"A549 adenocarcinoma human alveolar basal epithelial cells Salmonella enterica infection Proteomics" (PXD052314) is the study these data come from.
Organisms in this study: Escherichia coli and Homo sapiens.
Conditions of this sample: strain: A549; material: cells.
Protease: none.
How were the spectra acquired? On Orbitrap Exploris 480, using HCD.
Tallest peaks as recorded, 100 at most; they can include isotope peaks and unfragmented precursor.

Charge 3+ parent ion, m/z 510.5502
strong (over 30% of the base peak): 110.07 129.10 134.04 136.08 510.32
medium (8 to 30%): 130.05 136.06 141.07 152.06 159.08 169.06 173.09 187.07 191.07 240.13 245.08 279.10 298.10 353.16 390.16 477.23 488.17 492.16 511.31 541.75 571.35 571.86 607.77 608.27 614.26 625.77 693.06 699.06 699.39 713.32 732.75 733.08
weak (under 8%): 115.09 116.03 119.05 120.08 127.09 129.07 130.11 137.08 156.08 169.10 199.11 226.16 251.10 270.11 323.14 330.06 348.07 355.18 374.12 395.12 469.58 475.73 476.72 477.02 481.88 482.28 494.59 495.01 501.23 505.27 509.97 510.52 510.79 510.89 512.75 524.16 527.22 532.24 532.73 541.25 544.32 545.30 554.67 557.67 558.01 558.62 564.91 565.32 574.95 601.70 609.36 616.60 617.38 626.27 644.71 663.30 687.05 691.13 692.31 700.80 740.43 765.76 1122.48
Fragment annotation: imm. H at 110.07, y1-H2O at 116.03, y1 at 134.04, a2 at 159.08, b2-H2O at 169.06, b2 at 187.07, y2 at 191.07, b3-H2O at 298.10, int(SHQ) at 353.16, int(EDE) at 374.12, y4 at 390.16, y9-H2O++ at 476.72, y9-NH3++ at 477.23, y5 at 527.22, y10-H2O++ at 541.25, y10-NH3++ at 541.75, y11++ at 607.77, y6 at 614.26, b11-H2O++ at 625.77, b11-H2O++ isotope at 626.27, y13++ at 700.80, y7 at 713.32, b10-H2O at 1122.48
Top candidate: EGEDEEKVSHQAGD, near certain, 99%
Molecular formula: C60H92N18O29
Theoretical neutral mass: 1528.6278 Da
Matched intensity: 30%
Bond coverage: 9 of 13
From protein: Major vault protein (MVP, Q14764)
Protein positions: 342-355
Precursor neutral mass: 1528.629 Da
Residues the ladder does not order: D4-K7, Q11-A12